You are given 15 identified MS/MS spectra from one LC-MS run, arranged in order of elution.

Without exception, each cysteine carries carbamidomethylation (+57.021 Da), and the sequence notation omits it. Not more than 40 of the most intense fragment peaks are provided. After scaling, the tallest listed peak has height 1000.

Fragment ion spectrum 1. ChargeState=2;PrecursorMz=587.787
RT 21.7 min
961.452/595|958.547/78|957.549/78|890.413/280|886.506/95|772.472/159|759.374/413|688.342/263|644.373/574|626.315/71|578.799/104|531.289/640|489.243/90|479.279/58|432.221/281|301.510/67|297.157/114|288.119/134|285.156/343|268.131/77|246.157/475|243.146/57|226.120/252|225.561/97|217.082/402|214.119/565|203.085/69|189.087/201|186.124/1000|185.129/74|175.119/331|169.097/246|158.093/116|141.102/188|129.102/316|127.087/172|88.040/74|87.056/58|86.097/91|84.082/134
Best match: NVAMAAQNEAR (very high)
Peak annotations:
| m/z | ion |
|---|---|
| 175.119 | y1 |
| 246.157 | y2 |
| 489.243 | y4 |
| 688.342 | y6 |
| 759.374 | y7 |
| 890.413 | y8 |
| 961.452 | y9 |
| 214.119 | b2 |
| 285.156 | b3 |
| 158.093 | y1-NH3 |
| 268.131 | b3-NH3 |
| 87.056 | a1 |
| 186.124 | a2 |
| 203.085 | AM internal |
Likely co-fragmented peptide: SEANKIVGEAR [z=2] - b2 217.082, b3 288.119, y4 432.221, y5 531.289, y6 644.373, y7 772.472, y8 886.506, y9 957.549

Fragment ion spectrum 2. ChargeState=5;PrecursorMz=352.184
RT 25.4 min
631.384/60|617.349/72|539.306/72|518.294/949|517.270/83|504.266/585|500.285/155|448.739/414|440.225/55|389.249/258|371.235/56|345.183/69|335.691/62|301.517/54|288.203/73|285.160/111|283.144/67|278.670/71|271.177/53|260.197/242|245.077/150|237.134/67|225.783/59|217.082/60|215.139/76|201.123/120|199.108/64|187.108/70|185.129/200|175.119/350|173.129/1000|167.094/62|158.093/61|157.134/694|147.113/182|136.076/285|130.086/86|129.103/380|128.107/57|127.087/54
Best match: AKYFDVHPENPQRR (high)
Peak annotations:
| m/z | ion |
|---|---|
| 175.119 | y1 |
| 278.670 | y4^2+ |
| 335.691 | y5^2+ |
| 448.739 | y7^2+ |
| 517.270 | y8^2+ |
| 345.183 | y8^3+ |
| 158.093 | y1-NH3 |
| 539.306 | y4-NH3 |
| 440.225 | y7-NH3^2+ |
| 136.076 | imm. Y |

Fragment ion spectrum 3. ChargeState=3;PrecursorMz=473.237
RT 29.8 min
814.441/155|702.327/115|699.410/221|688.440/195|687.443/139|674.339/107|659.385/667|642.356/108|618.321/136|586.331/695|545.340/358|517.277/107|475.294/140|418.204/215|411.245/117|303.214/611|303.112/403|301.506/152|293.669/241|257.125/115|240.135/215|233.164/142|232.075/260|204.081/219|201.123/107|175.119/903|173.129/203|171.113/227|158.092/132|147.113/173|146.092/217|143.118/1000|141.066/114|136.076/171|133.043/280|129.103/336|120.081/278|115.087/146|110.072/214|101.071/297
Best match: AVCAAMDIPADKR (very high)
Peak annotations:
| m/z | ion |
|---|---|
| 175.119 | y1 |
| 303.214 | y2 |
| 586.331 | y5 |
| 293.669 | y5^2+ |
| 699.410 | y6 |
| 814.441 | y7 |
| 171.113 | b2 |
| 158.092 | y1-NH3 |
| 143.118 | a2 |
| 303.112 | CAA internal |
| 133.043 | imm. C(cam) |
Likely co-fragmented peptide: MERDGLVTVAGDR [z=3] - y4 418.204, y5 517.277, y6 618.321, b6 702.327

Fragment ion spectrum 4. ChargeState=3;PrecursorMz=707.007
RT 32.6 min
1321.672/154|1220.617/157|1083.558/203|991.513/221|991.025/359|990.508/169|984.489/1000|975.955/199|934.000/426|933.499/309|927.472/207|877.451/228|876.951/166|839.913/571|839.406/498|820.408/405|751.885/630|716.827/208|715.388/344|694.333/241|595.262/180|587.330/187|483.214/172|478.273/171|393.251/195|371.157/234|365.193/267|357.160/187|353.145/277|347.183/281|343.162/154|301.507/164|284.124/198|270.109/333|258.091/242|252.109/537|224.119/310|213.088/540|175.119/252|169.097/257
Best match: APDGTPCVTHVGPDGAGHFVK (very high)
Peak annotations:
| m/z | ion |
|---|---|
| 393.251 | y3 |
| 587.330 | y5 |
| 715.388 | y7 |
| 927.472 | y9 |
| 984.489 | y10 |
| 1083.558 | y11 |
| 1220.617 | y12 |
| 1321.672 | y13 |
| 839.406 | y16^2+ |
| 975.955 | y19^2+ |
| 169.097 | b2 |
| 284.124 | b3 |
| 270.109 | PDG internal |
| 357.160 | PCV internal |
| 371.157 | PDGT internal |
| 595.262 | PCVTH internal |
| 694.333 | PCVTHV internal |
| 839.913 | y16^2+ 13C |

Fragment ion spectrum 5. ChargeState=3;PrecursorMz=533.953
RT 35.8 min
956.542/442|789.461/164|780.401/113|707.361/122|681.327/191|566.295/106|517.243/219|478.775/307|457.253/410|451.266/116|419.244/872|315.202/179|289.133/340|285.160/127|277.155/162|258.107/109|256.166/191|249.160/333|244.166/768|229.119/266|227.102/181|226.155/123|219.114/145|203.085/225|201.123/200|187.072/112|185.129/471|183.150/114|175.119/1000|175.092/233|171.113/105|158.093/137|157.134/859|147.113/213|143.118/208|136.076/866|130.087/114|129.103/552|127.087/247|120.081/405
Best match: ALAMAGEPEVQKLDK (high)
Peak annotations:
| m/z | ion |
|---|---|
| 147.113 | y1 |
| 956.542 | y8 |
| 478.775 | y8^2+ |
| 185.129 | b2 |
| 256.166 | b3 |
| 129.103 | y1-H2O |
| 130.087 | y1-NH3 |
| 157.134 | a2 |
| 258.107 | AGE internal |

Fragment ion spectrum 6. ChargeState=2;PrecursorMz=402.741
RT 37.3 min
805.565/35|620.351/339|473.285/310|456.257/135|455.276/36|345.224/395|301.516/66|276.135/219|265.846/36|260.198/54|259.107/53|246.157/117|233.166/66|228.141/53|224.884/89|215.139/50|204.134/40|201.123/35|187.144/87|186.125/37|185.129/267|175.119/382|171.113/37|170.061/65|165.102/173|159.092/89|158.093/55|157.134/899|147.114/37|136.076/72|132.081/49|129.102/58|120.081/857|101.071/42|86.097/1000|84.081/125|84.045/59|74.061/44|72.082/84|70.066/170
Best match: ALFQVAR (very high)
Peak annotations:
| m/z | ion |
|---|---|
| 175.119 | y1 |
| 246.157 | y2 |
| 345.224 | y3 |
| 473.285 | y4 |
| 620.351 | y5 |
| 185.129 | b2 |
| 158.093 | y1-NH3 |
| 455.276 | y4-H2O |
| 456.257 | y4-NH3 |
| 157.134 | a2 |
| 171.113 | VA internal |
| 276.135 | FQ internal |
| 72.082 | imm. V |
| 84.045 | imm. Q-NH3 |
| 86.097 | imm. L/I |
| 101.071 | imm. Q |
| 120.081 | imm. F |

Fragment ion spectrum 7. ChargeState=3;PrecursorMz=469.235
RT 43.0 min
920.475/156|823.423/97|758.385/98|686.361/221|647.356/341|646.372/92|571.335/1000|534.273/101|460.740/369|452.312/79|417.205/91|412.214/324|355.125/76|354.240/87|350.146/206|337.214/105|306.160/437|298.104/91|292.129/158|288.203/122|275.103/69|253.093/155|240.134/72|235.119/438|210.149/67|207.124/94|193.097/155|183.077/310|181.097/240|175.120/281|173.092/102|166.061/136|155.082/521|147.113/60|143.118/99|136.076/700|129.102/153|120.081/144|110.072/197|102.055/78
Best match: EADGLPHDPWLR (very high)
Peak annotations:
| m/z | ion |
|---|---|
| 175.120 | y1 |
| 288.203 | y2 |
| 571.335 | y4 |
| 686.361 | y5 |
| 823.423 | y6 |
| 412.214 | y6^2+ |
| 920.475 | y7 |
| 460.740 | y7^2+ |
| 183.077 | b2-H2O |
| 298.104 | b3-H2O |
| 355.125 | b4-H2O |
| 102.055 | a1 |
| 173.092 | a2 |
| 207.124 | PH-CO internal |
| 235.119 | PH internal |
| 253.093 | HD internal |
| 350.146 | PHD internal |
| 110.072 | imm. H |

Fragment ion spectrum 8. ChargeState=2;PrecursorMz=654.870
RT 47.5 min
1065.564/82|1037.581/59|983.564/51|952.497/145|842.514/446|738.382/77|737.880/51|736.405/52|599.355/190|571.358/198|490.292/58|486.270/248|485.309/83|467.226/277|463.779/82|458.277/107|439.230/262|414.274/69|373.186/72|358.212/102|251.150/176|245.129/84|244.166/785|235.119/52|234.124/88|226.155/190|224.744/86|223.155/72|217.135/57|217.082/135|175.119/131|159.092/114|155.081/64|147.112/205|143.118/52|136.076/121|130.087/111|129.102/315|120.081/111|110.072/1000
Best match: TDLHPFIAGLPK (very high)
Peak annotations:
| m/z | ion |
|---|---|
| 147.112 | y1 |
| 244.166 | y2 |
| 414.274 | y4 |
| 485.309 | y5 |
| 842.514 | y8 |
| 490.292 | y9^2+ |
| 217.082 | b2 |
| 467.226 | b4 |
| 952.497 | b9 |
| 1065.564 | b10 |
| 129.102 | y1-H2O |
| 130.087 | y1-NH3 |
| 226.155 | y2-H2O |
| 439.230 | b8-H2O^2+ |
| 1037.581 | a10 |
| 217.135 | PF-CO internal |
| 223.155 | LH-CO internal |
| 235.119 | HP internal |
| 245.129 | PF internal |
| 251.150 | LH internal |
| 358.212 | PFI internal |
| 486.270 | PFIAG internal |
| 599.355 | PFIAGL internal |
| 110.072 | imm. H |
| 120.081 | imm. F |

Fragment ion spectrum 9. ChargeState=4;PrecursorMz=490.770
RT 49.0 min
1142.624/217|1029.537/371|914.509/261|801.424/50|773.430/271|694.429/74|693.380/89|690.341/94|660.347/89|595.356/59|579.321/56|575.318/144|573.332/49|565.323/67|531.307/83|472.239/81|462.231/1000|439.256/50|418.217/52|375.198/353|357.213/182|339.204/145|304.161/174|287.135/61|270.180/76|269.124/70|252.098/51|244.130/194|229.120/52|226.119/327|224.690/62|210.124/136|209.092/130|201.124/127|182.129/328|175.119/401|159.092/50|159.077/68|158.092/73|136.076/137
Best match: DKLDGYVRPLLDISAER (very high)
Peak annotations:
| m/z | ion |
|---|---|
| 175.119 | y1 |
| 304.161 | y2 |
| 375.198 | y3 |
| 462.231 | y4 |
| 575.318 | y5 |
| 690.341 | y6 |
| 244.130 | b2 |
| 357.213 | b3 |
| 472.239 | b4 |
| 579.321 | b10^2+ |
| 693.380 | b12^2+ |
| 158.092 | y1-NH3 |
| 287.135 | y2-NH3 |
| 914.509 | y16-NH3^2+ |
| 226.119 | b2-H2O |
| 339.204 | b3-H2O |
| 159.077 | SA internal |
| 201.124 | IS internal |
| 229.120 | LD internal |
| 439.256 | PLLD internal |
| 136.076 | imm. Y |

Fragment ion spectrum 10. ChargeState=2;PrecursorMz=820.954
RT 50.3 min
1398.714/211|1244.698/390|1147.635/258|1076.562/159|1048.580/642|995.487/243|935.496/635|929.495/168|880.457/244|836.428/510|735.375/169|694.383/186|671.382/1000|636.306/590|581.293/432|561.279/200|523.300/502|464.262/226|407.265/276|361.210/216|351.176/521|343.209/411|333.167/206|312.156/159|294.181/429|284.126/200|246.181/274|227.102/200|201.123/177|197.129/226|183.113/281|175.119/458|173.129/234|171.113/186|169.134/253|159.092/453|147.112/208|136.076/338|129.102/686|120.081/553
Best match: LGEPPVIVTVPGSGYR (very high)
Peak annotations:
| m/z | ion |
|---|---|
| 175.119 | y1 |
| 636.306 | y6 |
| 735.375 | y7 |
| 836.428 | y8 |
| 935.496 | y9 |
| 1048.580 | y10 |
| 1244.698 | y12 |
| 671.382 | y13^2+ |
| 171.113 | b2 |
| 284.126 | GEP internal |
| 294.181 | PPV internal |
| 407.265 | PPVI internal |
| 136.076 | imm. Y |
Likely co-fragmented peptide: LSEEDADWLGYDVK [z=2] - y1 147.112, b2 201.123, y2 246.181, y3 361.210, y5 581.293, y6 694.383, y7 880.457, y8 995.487

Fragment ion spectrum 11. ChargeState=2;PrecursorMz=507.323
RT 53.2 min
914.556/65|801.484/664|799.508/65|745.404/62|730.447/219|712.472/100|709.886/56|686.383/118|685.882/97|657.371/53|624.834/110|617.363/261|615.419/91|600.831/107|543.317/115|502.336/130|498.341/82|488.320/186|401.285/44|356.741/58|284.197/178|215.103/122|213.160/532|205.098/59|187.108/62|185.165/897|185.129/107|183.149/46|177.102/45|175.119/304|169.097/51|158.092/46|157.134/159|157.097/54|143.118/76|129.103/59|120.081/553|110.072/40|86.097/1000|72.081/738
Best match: VLALETLVR (very high)
Peak annotations:
| m/z | ion |
|---|---|
| 175.119 | y1 |
| 488.320 | y4 |
| 617.363 | y5 |
| 730.447 | y6 |
| 801.484 | y7 |
| 213.160 | b2 |
| 284.197 | b3 |
| 158.092 | y1-NH3 |
| 185.165 | a2 |
| 157.134 | LA-CO internal |
| 185.129 | LA internal |
| 72.081 | imm. V |
| 86.097 | imm. L/I |

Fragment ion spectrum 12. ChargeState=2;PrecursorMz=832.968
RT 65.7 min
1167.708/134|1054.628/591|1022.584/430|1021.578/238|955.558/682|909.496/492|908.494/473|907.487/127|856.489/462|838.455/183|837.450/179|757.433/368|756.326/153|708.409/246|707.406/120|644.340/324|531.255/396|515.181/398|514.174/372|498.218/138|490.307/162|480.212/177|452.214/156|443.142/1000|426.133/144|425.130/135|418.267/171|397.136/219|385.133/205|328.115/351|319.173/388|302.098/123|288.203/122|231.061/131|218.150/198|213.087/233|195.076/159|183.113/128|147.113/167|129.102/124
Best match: LGPDDIVVVLLPDSGR (very high)
Peak annotations:
| m/z | ion |
|---|---|
| 319.173 | y3 |
| 531.255 | y5 |
| 644.340 | y6 |
| 757.433 | y7 |
| 856.489 | y8 |
| 955.558 | y9 |
| 1054.628 | y10 |
| 1167.708 | y11 |
| 498.218 | b5 |
| 908.494 | b9 |
| 1021.578 | b10 |
| 480.212 | b5-H2O |
| 328.115 | PDD internal |
| 385.133 | GPDD internal |
| 909.496 | b9 13C |

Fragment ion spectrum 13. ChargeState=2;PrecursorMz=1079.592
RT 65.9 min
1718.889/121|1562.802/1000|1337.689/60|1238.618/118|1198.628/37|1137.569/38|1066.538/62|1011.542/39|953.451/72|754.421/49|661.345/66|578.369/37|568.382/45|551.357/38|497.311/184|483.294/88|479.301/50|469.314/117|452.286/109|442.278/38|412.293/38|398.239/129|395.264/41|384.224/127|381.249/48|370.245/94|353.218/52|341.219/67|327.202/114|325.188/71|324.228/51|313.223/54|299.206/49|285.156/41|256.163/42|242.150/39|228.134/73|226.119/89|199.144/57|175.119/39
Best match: VVAGIGVPQVTAIYEAALACR (very high)
Peak annotations:
| m/z | ion |
|---|---|
| 175.119 | y1 |
| 661.345 | y6 |
| 953.451 | y8 |
| 1066.538 | y9 |
| 1137.569 | y10 |
| 1238.618 | y11 |
| 1337.689 | y12 |
| 1562.802 | y14 |
| 1718.889 | y16 |
| 199.144 | b2 |
| 327.202 | b4 |
| 497.311 | b6 |
| 479.301 | b6-H2O |
| 578.369 | b7-H2O |
| 299.206 | a4 |
| 469.314 | a6 |
| 226.119 | PQ internal |
| 228.134 | QV internal |
| 242.150 | AGI internal |
| 325.188 | VPQ internal |
| 341.219 | VAGI internal |

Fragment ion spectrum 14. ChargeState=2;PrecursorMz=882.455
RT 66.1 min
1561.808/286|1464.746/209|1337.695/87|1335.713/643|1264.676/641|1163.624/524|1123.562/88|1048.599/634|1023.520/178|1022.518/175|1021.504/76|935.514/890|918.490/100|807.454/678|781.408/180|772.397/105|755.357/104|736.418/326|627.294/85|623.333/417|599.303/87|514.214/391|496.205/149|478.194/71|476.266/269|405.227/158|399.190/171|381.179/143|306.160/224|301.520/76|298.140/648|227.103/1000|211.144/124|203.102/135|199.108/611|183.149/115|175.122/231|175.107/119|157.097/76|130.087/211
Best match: TTPEATDLQALFAVMR (very high)
Peak annotations:
| m/z | ion |
|---|---|
| 175.122 | y1 |
| 306.160 | y2 |
| 405.227 | y3 |
| 476.266 | y4 |
| 623.333 | y5 |
| 736.418 | y6 |
| 807.454 | y7 |
| 935.514 | y8 |
| 1048.599 | y9 |
| 1163.624 | y10 |
| 1264.676 | y11 |
| 1335.713 | y12 |
| 1464.746 | y13 |
| 1561.808 | y14 |
| 781.408 | y14^2+ |
| 203.102 | b2 |
| 918.490 | y8-NH3 |
| 772.397 | y14-H2O^2+ |
| 1123.562 | b11-H2O |
| 175.107 | a2 |
| 199.108 | TP internal |
| 227.103 | PE internal |
| 298.140 | PEA internal |
| 399.190 | TPEA internal |
| 514.214 | PEATD internal |

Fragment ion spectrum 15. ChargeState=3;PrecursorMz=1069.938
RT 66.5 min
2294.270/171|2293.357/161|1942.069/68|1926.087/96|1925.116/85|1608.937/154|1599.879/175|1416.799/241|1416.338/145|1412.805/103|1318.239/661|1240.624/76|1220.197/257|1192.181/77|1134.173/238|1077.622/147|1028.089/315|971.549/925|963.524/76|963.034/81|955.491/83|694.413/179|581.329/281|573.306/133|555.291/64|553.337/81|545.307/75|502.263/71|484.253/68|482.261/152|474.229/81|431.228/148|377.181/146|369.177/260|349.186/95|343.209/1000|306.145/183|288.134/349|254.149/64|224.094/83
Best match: FSAAPVPVGDLVIPPGEVVLIGLAPANRDPAR (high)
Peak annotations:
| m/z | ion |
|---|---|
| 343.209 | y3 |
| 484.253 | y9^2+ |
| 1942.069 | y19 |
| 971.549 | y19^2+ |
| 1028.089 | y20^2+ |
| 1077.622 | y21^2+ |
| 1134.173 | y22^2+ |
| 1220.197 | y24^2+ |
| 1318.239 | y26^2+ |
| 1416.338 | y28^2+ |
| 306.145 | b3 |
| 377.181 | b4 |
| 474.229 | b5 |
| 573.306 | b6 |
| 963.034 | y19-NH3^2+ |
| 288.134 | b3-H2O |
| 555.291 | b6-H2O |
| 2294.270 | b24-H2O |
| 349.186 | a4 |
| 545.307 | a6 |
| 254.149 | PVG internal |
| 369.177 | PVGD internal |
| 482.261 | PVGDL internal |
| 581.329 | PVGDLV internal |

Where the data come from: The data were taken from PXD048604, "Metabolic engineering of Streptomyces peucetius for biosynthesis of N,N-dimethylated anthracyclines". The sample is from Streptomyces peucetius subsp. caesius. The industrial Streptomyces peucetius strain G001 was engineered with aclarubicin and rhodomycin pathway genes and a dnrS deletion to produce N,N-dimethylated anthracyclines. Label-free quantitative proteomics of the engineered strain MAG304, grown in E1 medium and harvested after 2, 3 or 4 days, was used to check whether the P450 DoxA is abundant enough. The protein sample was treated with trypsin for digestion. Instrument = Q Exactive HF; fragmentation = HCD.